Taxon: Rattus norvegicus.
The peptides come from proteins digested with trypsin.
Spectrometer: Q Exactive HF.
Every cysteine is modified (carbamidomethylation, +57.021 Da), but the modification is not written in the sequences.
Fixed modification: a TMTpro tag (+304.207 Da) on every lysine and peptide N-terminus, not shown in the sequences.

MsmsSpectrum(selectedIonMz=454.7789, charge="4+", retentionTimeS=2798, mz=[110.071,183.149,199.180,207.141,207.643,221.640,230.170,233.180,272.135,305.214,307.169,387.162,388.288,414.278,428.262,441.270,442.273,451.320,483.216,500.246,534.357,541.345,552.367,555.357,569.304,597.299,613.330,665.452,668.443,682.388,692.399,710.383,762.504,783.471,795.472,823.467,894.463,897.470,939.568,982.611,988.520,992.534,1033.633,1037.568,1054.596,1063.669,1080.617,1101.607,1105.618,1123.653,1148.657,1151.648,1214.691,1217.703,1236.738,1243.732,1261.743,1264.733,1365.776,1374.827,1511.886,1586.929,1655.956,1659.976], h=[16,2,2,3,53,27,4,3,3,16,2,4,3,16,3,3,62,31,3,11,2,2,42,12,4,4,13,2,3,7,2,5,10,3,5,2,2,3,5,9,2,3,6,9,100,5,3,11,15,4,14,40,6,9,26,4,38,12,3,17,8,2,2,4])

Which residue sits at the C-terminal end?
Lysine (K)

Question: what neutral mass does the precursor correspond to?
The calculation (m/z − 1.00728) × 4 returns 1815.086 Da.

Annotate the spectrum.
451.320 is y1, 552.367 is y2, 665.452 is y3, 762.504 is y4, 1033.633 is y6, 1148.657 is y7, 1261.743 is y8, 1374.827 is y9, 442.273 is b1, 221.640 is b1(2+), 555.357 is b2, 668.443 is b3, 783.471 is b4, 939.568 is b5, 1054.596 is b6, 1151.648 is b7, 1264.733 is b8, 1365.776 is b9, 534.357 is y2-H2O, 1243.732 is y8-H2O, 1037.568 is b6-NH3, 414.278 is a1, 1123.653 is a7, 1236.738 is a8, 272.135 is int DR, 387.162 is int DRD, 500.246 is int LDRD, 110.071 is immonium H, 305.214 is whole tag

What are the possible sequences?
HLLDRDPLTK 99%

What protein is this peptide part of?
Copine-7 (Cpne7, H1UBN0), residues 30 to 39; it is shared, with other genes numbering 1.

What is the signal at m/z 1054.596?
The identity of the m/z 1054.596 peak is b6: the first 6 residues (HLLDRD), charge 1+.